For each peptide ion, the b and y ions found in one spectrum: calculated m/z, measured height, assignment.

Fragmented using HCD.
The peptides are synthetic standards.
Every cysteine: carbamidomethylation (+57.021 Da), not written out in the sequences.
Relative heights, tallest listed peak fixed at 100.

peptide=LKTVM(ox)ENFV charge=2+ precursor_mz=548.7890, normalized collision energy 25
118.0863 53 y1
242.1863 34 b2
265.1547 54 y2
343.2340 4 b3
379.1976 4 y3
416.7153 47 b7++
442.3024 11 b4
490.2495 52 b8++
589.3378 20 b5
655.2756 10 y5
718.3804 11 b6
832.4233 100 b7
855.3917 5 y7
979.4918 65 b8

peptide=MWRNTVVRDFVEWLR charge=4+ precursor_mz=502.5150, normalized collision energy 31
175.1190 11 y1
237.6448 1 y3++
288.2030 10 y2
345.1630 3 b5++
386.8661 3 b9+++
435.8889 2 b10+++
474.2823 25 y3
560.7985 2 y8++
563.9777 16 y13+++
579.7955 19 b9++
588.2711 2 b4
603.3250 22 y4
610.3328 34 y9++
626.0041 100 y14+++
653.3297 24 b10++
659.8669 7 y10++
702.3933 2 y5
702.8639 13 b11++
767.3852 7 b12++

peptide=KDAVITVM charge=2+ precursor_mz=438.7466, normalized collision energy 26
150.0583 100 y1
244.1292 4 b2
249.1267 25 y2
314.6869 4 b6++
315.1663 2 b3
350.1744 4 y3
414.2347 11 b4
463.2585 2 y4
527.3188 25 b5
628.3665 64 b6
727.4349 67 b7

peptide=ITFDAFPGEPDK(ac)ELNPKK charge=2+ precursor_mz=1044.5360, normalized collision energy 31
147.1128 1 y1
215.1390 12 b2
275.2078 2 y2
362.2074 2 b3
372.2605 14 y3
477.2344 10 b4
486.3035 7 y4
548.2715 10 b5
555.8113 2 y9++
599.3875 6 y5
695.3399 5 b6
697.3698 20 y12++
728.4301 5 y6
770.9039 7 y13++
898.5356 12 y7
937.4702 2 y16++
1110.6154 37 y9
1239.6580 1 y10
1296.6794 9 y11
1393.7322 100 y12
1540.8005 8 y13

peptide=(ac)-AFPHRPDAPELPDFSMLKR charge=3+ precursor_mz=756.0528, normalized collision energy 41
175.1190 72 y1
261.1234 11 b2
303.2139 14 y2
317.6889 2 y5++
326.1717 4 b5++
358.1761 2 b3
391.2231 22 y6++
416.2980 12 y3
432.2116 22 b7++
467.7301 11 b8++
495.2350 7 b4
497.2629 13 y8++
516.2565 5 b9++
547.3384 18 y4
580.7778 9 b10++
634.3705 34 y5
651.3362 19 b5
781.4389 100 y6
863.4158 82 b7
896.4658 50 y7
934.4530 26 b8
954.9911 2 y16++
993.5186 99 y8
1003.5175 10 y17++
1031.5057 3 b9
1106.6027 8 y9
1160.5483 40 b10
1235.6453 3 y10
1273.6324 3 b11
1332.6980 3 y11
1403.7351 6 y12
1615.8148 3 y14

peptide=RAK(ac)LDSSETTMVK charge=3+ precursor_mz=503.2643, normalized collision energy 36
147.1128 45 y1
199.6292 35 b3++
246.1812 27 y2
377.2217 6 y3
398.2510 100 b3
478.2694 8 y4
511.3351 38 b4
579.3171 41 y5
626.3621 64 b5
708.3597 22 y6
713.3940 15 b6
795.3917 20 y7
800.4261 5 b7
929.4687 5 b8

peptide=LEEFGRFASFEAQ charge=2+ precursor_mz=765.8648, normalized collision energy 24
147.0764 100 y1
218.1135 100 y2
243.1339 66 b2
347.1561 30 y3
372.1765 32 b3
475.7402 1 b8++
494.2245 14 y4
519.2449 11 b4
576.2664 2 b5
580.2802 1 y10++
581.2566 17 y5
592.7904 18 b10++
644.8015 9 y11++
652.2937 8 y6
657.3117 80 b11++
692.8303 70 b12++
709.3228 3 y12++
732.3675 16 b6
799.3621 5 y7
879.4359 16 b7
950.4730 59 b8
955.4632 3 y8
1012.4847 21 y9
1037.5051 39 b9
1159.5531 22 y10
1184.5735 69 b10
1288.5957 26 y11
1313.6161 97 b11
1384.6532 76 b12
1417.6383 3 y12

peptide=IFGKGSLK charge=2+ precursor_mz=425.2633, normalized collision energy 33
147.1128 18 y1
260.1969 4 y2
261.1598 7 b2
266.6763 1 y5++
295.1870 4 y6++
318.1812 1 b3
347.2289 7 y3
368.7213 36 y7++
404.2504 29 y4
503.2976 1 b5
532.3453 10 y5
589.3668 100 y6
703.4138 1 b7
736.4352 90 y7

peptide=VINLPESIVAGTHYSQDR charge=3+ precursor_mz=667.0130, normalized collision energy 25
175.1190 2 y1
213.1598 13 b2
327.2027 32 b3
440.2867 7 b4
505.2365 2 y4
567.2703 1 y10++
667.3284 7 y12++
668.2998 1 y5
731.8497 3 y13++
780.3761 100 y14++
805.3588 2 y6
836.9181 12 y15++
893.9396 40 y16++
950.4816 2 y17++
963.4279 5 y8
1034.4650 5 y9
1133.5334 3 y10

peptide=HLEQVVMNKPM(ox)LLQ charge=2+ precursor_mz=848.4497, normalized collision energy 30
147.0764 20 y1
251.1503 100 b2
260.1605 8 y2
380.1928 17 b3
508.2514 34 b4
545.2934 3 y9++
607.3198 51 b5
617.3327 33 y5
706.3882 46 b6
718.8730 11 b12++
745.4277 8 y6
775.4151 16 b13++
837.4287 14 b7
859.4706 8 y7
951.4717 16 b8
990.5111 13 y8
1079.5667 11 b9
1089.5795 15 y9
1188.6479 6 y10
1316.7065 5 y11
1445.7490 14 y12